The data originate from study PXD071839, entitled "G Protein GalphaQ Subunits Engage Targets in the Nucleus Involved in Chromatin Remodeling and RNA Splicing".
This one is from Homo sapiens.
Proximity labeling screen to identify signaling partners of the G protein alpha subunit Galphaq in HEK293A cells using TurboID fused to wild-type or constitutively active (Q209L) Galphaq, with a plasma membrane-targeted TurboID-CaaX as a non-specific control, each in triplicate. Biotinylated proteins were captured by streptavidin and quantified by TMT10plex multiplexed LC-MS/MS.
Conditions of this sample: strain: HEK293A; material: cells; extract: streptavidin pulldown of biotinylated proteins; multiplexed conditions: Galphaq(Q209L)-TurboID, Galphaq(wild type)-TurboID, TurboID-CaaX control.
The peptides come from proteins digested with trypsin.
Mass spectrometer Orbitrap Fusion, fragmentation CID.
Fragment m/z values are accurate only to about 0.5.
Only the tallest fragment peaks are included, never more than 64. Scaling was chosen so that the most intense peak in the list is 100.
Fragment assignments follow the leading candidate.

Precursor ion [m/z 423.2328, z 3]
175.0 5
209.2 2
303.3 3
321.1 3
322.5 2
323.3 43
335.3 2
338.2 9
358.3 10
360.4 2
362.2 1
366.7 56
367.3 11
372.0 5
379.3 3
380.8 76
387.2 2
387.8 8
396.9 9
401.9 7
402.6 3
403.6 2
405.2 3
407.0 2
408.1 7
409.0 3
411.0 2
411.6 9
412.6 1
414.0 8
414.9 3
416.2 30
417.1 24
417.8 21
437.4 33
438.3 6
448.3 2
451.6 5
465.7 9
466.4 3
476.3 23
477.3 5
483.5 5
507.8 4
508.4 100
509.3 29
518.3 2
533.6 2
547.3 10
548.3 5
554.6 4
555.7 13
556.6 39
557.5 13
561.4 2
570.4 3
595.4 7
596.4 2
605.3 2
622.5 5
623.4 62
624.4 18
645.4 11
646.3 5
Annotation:
338.2	y_2
437.4	y_3
508.4	y_4
645.4	y_5
323.3	y_5 2+
396.9	y_6 2+
476.3	b_2
623.4	b_3
380.8	b_4 2+
416.2	b_5 2+
465.7	b_6 2+
547.3	b_7 2+
448.3	a_2
595.4	a_3
438.3	y_3 13C
477.3	b_2 13C
509.3	y_4 13C
624.4	b_3 13C
646.3	y_5 13C
Top hit: (tmtpro)-GNFHAVYR
Match confidence: 0.99
Modifications: a TMTpro tag on the N-terminus
Chemical formula: C52[13C]7H87N15[15N]2O14
Precursor error: -2.2 ppm
Share of listed intensity explained: 61%
Bonds covered: 6 of 7
From protein: Protein S100-A8 (S100A8, P05109)
Residues: 24-31
Taxon: Homo sapiens